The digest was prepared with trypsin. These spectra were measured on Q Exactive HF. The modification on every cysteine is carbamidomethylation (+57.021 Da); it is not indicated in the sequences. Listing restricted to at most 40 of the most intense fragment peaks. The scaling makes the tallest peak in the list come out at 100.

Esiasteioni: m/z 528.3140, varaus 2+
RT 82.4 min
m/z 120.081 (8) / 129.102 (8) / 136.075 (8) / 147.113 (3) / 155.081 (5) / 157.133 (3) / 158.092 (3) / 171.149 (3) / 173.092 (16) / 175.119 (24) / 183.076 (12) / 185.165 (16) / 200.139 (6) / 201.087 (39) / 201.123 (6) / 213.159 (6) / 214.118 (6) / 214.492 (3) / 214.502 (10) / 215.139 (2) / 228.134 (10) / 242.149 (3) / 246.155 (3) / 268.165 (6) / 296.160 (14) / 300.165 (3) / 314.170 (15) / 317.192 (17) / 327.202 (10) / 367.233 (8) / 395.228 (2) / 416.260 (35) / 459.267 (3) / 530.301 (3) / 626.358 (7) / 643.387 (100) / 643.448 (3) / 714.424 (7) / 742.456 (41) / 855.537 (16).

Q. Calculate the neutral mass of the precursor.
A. Evaluating 2 × (m/z − 1.00728) gives 1054.613 Da.

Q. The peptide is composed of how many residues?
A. 10 amino acid residues.

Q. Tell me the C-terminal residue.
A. R = arginine.

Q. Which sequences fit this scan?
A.
- EALVNIVAAR (0.99)

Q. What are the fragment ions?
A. {"y1": 175.119, "y2": 246.155, "y3": 317.192, "y4": 416.260, "y6": 643.387, "y7": 742.456, "y8": 855.537, "b2": 201.087, "b3": 314.170, "y1-NH3": 158.092, "y3-NH3": 300.165, "y6-NH3": 626.358, "b2-H2O": 183.076, "b3-H2O": 296.160, "b4-H2O": 395.228, "a2": 173.092, "int. LV-CO": 185.165, "int. NI-CO": 200.139, "int. LV": 213.159, "int. VN": 214.118, "int. NI": 228.134, "int. VAA": 242.149, "int. LVN": 327.202}

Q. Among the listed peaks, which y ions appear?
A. y1, y2, y3, y4, y6, y7 and y8.

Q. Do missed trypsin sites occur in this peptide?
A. Missed cleavages: none.

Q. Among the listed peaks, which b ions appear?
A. b2 and b3.